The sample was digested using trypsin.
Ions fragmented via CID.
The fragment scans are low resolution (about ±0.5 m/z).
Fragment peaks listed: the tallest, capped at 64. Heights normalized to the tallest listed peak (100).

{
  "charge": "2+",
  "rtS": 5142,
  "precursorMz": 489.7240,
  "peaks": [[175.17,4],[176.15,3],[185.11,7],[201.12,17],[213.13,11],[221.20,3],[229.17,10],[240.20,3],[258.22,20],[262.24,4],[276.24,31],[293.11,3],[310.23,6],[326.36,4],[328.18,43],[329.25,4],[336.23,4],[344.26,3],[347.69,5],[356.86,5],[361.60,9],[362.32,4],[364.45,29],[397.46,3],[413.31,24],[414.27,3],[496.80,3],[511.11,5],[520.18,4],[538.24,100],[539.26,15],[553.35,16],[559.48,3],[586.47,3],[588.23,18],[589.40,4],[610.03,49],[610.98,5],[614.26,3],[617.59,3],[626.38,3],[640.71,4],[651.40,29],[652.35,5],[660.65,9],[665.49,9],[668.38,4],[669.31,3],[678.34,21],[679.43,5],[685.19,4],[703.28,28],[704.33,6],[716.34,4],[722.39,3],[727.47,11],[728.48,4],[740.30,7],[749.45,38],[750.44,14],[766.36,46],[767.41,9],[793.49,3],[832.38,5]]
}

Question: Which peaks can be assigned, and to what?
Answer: 276.24 (y(2)); 538.24 (y(4)); 651.40 (y(5)); 766.36 (y(6)); 213.13 (b(2)); 328.18 (b(3)); 588.23 (b(5)); 703.28 (b(6)); 832.38 (b(7)); 258.22 (y(2)-H2O); 520.18 (y(4)-H2O); 185.11 (a(2)); 539.26 (y(4) isotope); 589.40 (b(5) isotope); 652.35 (y(5) isotope); 704.33 (b(6) isotope); 767.41 (y(6) isotope)

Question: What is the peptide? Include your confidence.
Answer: DPDIFDEK, high

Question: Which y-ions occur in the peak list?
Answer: y2, y4, y5 and y6.

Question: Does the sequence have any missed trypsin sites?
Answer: Zero missed sites.